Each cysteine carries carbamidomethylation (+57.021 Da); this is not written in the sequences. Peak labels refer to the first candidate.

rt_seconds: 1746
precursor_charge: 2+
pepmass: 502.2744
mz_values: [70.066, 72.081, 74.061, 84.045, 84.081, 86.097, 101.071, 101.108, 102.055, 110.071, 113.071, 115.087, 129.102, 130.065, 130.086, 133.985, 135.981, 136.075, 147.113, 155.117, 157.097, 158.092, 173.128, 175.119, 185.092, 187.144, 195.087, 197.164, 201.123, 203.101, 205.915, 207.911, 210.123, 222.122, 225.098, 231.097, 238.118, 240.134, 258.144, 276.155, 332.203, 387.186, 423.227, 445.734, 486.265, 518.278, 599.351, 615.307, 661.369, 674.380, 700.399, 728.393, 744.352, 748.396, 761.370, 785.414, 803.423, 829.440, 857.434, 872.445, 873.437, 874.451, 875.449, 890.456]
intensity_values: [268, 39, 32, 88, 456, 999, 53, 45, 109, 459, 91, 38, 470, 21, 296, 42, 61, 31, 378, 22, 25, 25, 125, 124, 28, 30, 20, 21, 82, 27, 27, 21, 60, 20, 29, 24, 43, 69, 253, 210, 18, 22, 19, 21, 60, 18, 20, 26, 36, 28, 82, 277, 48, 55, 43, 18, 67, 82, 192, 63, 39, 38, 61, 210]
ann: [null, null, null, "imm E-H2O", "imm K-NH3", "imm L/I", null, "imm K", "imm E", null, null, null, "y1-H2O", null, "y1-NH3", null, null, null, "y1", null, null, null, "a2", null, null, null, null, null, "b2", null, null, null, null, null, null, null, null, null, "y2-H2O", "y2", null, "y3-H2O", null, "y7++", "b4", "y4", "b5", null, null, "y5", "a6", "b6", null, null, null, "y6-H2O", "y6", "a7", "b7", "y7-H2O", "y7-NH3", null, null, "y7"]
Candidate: LSERLEEK
Match probability: 99%
Mods: none
Precursor mass error: -0.3 ppm
Explained intensity: 69%
Cleavages seen: 7 of 7
Source protein: Filaggrin (FLG, P20930)
Position in protein: 200-207
Species: Homo sapiens
Observed mass: 1002.534 Da

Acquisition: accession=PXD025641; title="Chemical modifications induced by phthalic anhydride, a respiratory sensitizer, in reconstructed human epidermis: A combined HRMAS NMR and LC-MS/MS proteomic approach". Sample species: Homo sapiens. Experimental condition: material: reconstructed human epidermis; treatment: phthalic anhydride (13C). The protease here was trypsin. Analysis was carried out on Q Exactive HF.